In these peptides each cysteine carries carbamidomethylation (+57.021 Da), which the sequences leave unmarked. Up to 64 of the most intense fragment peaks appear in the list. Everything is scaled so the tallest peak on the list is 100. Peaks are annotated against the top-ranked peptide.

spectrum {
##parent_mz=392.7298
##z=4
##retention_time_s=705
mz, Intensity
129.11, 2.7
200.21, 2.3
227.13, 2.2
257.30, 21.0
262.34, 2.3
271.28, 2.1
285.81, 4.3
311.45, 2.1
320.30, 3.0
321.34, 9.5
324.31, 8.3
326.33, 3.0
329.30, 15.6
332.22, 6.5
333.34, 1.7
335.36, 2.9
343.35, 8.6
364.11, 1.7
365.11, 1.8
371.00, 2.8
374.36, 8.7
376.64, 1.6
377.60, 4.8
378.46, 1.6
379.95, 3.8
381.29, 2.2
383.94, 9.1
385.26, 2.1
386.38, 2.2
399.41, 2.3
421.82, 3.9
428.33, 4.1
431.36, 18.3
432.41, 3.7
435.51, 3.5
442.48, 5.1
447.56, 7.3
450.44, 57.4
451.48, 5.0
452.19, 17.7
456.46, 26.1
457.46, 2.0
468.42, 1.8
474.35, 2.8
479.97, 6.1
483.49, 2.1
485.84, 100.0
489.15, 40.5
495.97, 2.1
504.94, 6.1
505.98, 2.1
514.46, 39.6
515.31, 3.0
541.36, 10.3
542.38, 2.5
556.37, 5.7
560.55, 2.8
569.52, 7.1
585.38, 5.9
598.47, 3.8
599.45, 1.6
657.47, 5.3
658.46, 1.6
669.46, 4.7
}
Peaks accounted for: y3 +GKK at 332.22, y4 +V at 431.36, y6 +PE at 657.47, y6^2+ at 329.30, y9^2+ +GAN at 450.44, y10^3+ +A at 324.31, y11^2+ +G at 514.46, y14^3+ +RGL at 452.19, b4 at 428.33, b5 +L at 541.36, b6 +G at 598.47, b7 +A at 669.46, b10^2+ +GAN at 456.46, y2-H2O at 257.30, a3 or y11^3+ at 343.35, y10^2+ or y15^3+ at 485.84, y4 13C at 432.41, b6 13C at 599.45, y6 13C at 658.46
First choice: LTRGLGAGANPEVGKK (prob. 90%)
Modified residues: none | Formula: C67H118N22O21 | Monoisotopic mass: 1566.8842 Da | Matched intensity: 64% | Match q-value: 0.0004 | Organism: Bacillus subtilis | Neutral mass: 1566.890 Da | Order not fixed by the main ion series: L1-T2, R3-G4, G8-N10, P11-E12, G14-K16

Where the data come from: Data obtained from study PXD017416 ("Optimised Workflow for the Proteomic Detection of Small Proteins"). Sample origin: Bacillus subtilis subsp. subtilis str. 168. Digestion enzyme: trypsin. Tandem mass spectra were obtained by CID. MS2 resolution: low (0.5 m/z tolerance).